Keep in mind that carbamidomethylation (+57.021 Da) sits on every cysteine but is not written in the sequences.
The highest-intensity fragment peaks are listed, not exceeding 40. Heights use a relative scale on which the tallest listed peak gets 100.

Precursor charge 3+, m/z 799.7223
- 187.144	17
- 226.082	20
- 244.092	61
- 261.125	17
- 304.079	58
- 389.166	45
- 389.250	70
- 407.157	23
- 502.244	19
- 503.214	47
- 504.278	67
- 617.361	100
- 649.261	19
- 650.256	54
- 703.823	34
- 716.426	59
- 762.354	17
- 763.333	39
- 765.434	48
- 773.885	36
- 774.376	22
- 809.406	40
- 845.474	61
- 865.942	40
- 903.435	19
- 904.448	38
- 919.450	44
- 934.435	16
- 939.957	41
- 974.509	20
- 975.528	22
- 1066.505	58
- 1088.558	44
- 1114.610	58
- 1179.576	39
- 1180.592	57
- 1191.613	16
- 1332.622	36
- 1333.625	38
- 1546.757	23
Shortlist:
1. QDYLM[+15.9949]LATLDENEEVIDGGKK 0.99
PTMs: oxidation on M5 | Theoretical neutral mass: 2396.1417 Da | Precursor error: +1.4 ppm | Taxon: Homo sapiens | Measured neutral mass: 2396.145 Da | Order not fixed by the main ion series: Q1-D2, L4-M5, T8-L9, D10-E11, G18-K21
Labelled peaks:
y(4) 389.250
y(5) 504.278
y(6) 617.361
y(7) 716.426
y(8) 845.474
y(9) 974.509
y(10) 1088.558
y(12) 1332.622
y(14) 1546.757
y(14)²⁺ 773.885
y(15)²⁺ 809.406
y(16)²⁺ 865.942
b(2) 244.092
b(3) 407.157
b(2)-H2O 226.082
b(4)-NH3 503.214
b(5)-H2O 649.261
b(5)-NH3 650.256
b(6)-H2O 762.354
b(6)-NH3 763.333
b(8)-H2O 934.435
int. LM[+15.9949] 261.125
y(12) M+1 1333.625

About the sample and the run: Organism(s): Homo sapiens. Conditions of this sample: method: label-free. Proteolysis was carried out with trypsin. Precursors were fragmented using HCD.